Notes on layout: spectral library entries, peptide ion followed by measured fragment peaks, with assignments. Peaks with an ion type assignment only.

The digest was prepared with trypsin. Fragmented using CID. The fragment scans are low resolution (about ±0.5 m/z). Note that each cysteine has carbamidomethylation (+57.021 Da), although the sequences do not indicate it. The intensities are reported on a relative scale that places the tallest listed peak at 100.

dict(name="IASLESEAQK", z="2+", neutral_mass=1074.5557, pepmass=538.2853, x=[157.00, 185.06, 272.11, 346.10, 357.22, 367.18, 446.17, 458.07, 475.27, 486.19, 496.16, 514.17, 529.30, 562.15, 691.21, 712.21, 730.28, 804.31, 891.33, 892.41], I=[4, 9, 9, 6, 4, 6, 11, 4, 4, 3, 4, 7, 100, 18, 21, 3, 3, 8, 50, 26], assignment=["a2", "b2", "b3", "y3", "a4", "b4-H2O", "y8 2+", "y4-NH3", "y4", "a5", "b5-H2O", "b5", "parent-H2O 2+", "y5", "y6", "b7-H2O", "b7", "y7", "y8", "y8 13C"])
Assignment confidence: high

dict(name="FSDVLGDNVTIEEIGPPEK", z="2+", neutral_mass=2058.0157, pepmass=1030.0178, x=[470.11, 527.21, 528.26, 640.27, 769.18, 848.40, 849.30, 898.19, 899.34, 929.44, 993.46, 1011.48, 1020.96, 1112.48, 1113.45, 1143.37, 1497.47, 1532.60, 1589.55, 1590.46], I=[49, 48, 23, 27, 36, 44, 24, 73, 31, 23, 37, 100, 54, 69, 28, 28, 41, 23, 28, 26], assignment=["y4", "y5", "y5 13C", "y6", "y7", "b8", "b8 13C", "y8", "y8 13C", "b9-H2O", "y9-H2O", "y9", "parent-H2O 2+", "y10", "y10 13C", "b11-H2O", "y14", "b14", "b15", "b15 13C"])
Assignment confidence: high

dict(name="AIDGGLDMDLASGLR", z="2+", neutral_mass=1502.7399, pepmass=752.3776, x=[345.20, 414.09, 432.15, 499.11, 503.17, 642.11, 660.44, 731.23, 732.26, 743.53, 773.42, 862.42, 977.33, 978.26, 1001.24, 1319.63], I=[29, 32, 72, 30, 52, 40, 61, 67, 35, 71, 31, 35, 100, 76, 30, 48], assignment=["y3", "b5", "y4", "a6", "y5", "b7", "y13 2+", "y7", "y7 13C", "parent-H2O 2+", "b8", "y8", "y9", "y9 13C", "b10", "y13"])
Assignment confidence: high